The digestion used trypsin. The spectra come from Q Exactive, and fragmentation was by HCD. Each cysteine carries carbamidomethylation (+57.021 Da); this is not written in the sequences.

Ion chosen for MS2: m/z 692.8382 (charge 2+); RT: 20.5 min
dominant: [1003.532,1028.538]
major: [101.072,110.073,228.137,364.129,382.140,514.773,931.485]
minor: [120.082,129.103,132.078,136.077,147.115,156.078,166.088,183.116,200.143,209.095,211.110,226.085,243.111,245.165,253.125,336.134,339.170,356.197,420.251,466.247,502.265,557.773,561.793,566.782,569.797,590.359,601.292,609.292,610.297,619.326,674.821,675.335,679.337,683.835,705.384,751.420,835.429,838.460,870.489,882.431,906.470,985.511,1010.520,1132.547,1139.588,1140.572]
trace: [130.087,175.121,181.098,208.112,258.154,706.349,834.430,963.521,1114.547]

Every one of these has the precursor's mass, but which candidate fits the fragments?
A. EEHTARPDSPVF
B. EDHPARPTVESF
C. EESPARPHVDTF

Answer: B (EDHPARPTVESF).

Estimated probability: 0.99
What each peak is: 166.088 y1, 253.125 y2, 679.337 y6, 835.429 y7, 906.470 y8, 1003.532 y9, 502.265 y9++, 1140.572 y10, 382.140 b3, 1132.547 b10, 566.782 b10++, 610.297 b11++, 985.511 y9-H2O, 561.793 y10-H2O++, 364.129 b3-H2O, 1114.547 b10-H2O, 557.773 b10-H2O++, 601.292 b11-H2O++, 683.835 precursor-H2O++, 110.073 immonium H, 120.082 immonium F